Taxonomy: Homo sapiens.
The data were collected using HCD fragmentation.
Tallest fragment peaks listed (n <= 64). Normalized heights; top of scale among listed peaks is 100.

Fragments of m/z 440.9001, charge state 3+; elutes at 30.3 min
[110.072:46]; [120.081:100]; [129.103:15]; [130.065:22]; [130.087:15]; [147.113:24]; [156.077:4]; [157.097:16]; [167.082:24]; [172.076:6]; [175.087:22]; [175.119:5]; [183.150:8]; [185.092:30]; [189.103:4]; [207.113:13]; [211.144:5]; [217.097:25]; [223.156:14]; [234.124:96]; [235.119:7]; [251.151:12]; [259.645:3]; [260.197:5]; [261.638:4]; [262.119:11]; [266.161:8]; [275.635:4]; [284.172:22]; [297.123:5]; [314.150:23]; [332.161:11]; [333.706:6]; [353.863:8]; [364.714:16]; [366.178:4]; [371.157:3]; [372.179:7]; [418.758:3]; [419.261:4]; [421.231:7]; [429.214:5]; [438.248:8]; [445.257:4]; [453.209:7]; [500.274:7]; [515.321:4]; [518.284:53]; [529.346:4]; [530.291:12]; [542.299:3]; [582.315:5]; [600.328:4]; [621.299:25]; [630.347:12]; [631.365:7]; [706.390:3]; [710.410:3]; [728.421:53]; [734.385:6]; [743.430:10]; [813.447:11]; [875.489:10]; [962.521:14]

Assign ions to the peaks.
y1 +K 147.113
y2 +H 284.172
y3 +H 421.231
y4 +P 518.284
y4²⁺ 259.645
y5 +L 631.365
y6 +P 728.421
y6²⁺ 364.714
y7 +F 875.489
y7²⁺ 438.248
y8 +S 962.521
y9²⁺ +P 530.291
y9³⁺ 353.863
b2 +NF 262.119
y1-H2O 129.103
y1-NH3 130.087
y2-H2O 266.161
y4-H2O 500.274
a2 234.124
int(PS-CO) 157.097
int(PS-H2O) 167.082
int(PL-CO) 183.150
int(PS) 185.092
int(PL) 211.144
int(PH) 235.119
int(FPS-H2O) 314.150
int(FPS) 332.161
int(PHH) 372.179
int(PSFP) 429.214
int(PLPH) 445.257
int(PSFPL) 542.299
int(PLPHH) 582.315
Imm-H 110.072
Imm-F 120.081

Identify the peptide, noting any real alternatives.
NFPSFPLPHHK
Posterior probability: 99%